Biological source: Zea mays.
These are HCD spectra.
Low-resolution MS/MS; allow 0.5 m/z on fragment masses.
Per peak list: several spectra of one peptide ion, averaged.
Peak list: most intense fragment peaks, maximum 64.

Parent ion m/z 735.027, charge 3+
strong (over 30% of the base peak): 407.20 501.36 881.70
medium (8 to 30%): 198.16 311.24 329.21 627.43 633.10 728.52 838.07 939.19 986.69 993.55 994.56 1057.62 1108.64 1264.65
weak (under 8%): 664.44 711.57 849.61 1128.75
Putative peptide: NTILSC[+57.0215]HLGVDQHNLPDNR (0.99)
Modified residues: carbamidomethylation on C6; Calculated mass: 2202.0600 Da; Backbone bonds with an ion: 8 of 18
Fragment annotation: {"501.36": "y4", "881.70": "y15++", "728.52": "y6", "329.21": "b3", "1264.65": "y11", "311.24": "b3-H2O", "993.55": "y8", "838.07": "y14++", "198.16": "b2-H2O", "633.10": "y11++", "1108.64": "y9", "711.57": "y6-NH3"}